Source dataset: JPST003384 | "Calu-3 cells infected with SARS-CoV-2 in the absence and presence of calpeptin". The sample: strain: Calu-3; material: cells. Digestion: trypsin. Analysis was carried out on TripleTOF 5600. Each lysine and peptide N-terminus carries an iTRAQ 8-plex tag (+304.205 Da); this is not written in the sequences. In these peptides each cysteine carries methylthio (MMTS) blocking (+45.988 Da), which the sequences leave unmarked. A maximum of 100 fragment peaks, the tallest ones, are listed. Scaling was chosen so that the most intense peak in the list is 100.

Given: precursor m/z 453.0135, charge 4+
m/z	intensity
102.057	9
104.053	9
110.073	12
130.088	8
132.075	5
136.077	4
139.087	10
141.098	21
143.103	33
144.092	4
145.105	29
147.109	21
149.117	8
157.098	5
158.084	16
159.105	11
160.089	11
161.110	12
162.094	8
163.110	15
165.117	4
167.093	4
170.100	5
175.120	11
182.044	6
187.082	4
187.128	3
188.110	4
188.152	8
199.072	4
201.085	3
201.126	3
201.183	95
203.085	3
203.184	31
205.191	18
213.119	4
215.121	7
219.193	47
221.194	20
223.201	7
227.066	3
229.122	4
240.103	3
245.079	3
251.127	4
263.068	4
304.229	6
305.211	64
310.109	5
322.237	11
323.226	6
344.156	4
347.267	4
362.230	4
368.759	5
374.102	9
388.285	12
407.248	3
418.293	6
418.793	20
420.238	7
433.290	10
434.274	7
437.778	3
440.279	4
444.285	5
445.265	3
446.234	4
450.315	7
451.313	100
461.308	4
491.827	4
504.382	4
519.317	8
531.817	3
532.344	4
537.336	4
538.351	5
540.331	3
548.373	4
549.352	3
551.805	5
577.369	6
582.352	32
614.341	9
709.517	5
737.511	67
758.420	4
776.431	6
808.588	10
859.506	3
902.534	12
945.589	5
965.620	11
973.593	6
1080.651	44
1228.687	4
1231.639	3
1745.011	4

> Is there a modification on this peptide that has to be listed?
Yes. What should be reported: oxidation on M5.

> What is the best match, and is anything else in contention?
KVEDM(+15.99)MK - near certain

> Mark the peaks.
104.053	imm(M)
305.211	whole tag
418.793	b2++
451.313	y1
531.817	b4-H2O++
582.352	y2
614.341	b5++
709.517	a1
737.511	b1
808.588	a2
965.620	b3
1080.651	b4

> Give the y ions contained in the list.
y1 and y2.

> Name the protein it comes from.
Elongation factor 2 (EEF2, P13639), residues 252 to 258.

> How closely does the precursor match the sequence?
Taking 453.0149 as the calculated m/z, the error equals -3.0 ppm.